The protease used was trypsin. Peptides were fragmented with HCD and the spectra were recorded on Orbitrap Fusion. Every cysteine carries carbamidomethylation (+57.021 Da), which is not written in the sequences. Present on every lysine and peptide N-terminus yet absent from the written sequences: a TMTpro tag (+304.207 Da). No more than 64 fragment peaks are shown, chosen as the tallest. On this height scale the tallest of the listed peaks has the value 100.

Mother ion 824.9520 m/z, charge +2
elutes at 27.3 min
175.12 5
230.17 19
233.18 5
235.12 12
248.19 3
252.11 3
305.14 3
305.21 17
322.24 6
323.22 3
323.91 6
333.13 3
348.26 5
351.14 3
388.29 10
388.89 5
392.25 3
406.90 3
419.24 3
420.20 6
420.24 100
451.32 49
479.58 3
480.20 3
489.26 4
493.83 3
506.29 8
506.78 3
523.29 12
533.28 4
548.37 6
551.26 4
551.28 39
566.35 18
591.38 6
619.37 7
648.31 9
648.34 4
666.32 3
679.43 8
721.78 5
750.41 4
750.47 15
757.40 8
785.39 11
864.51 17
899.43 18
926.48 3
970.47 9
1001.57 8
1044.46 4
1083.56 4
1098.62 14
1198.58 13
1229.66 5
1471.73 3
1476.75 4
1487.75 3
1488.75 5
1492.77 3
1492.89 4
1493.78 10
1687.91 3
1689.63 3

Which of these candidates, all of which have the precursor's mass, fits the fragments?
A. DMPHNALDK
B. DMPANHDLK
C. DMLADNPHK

A, DMPHNALDK.

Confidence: 99%
Peak assignments:
235.12 internal PH
252.11 internal HN
305.21 tag ion
392.25 a1
420.20 internal PHNA
420.24 b1
451.32 y1
480.20 internal MPHN
523.29 a2
533.28 internal PHNAL
551.28 b2
566.35 y2
648.31 internal PHNALD
648.34 b3
679.43 y3
750.47 y4
757.40 a4
785.39 b4
864.51 y5
899.43 b5
970.47 b6
1001.57 y6
1083.56 b7
1098.62 y7
1198.58 b8
1229.66 y8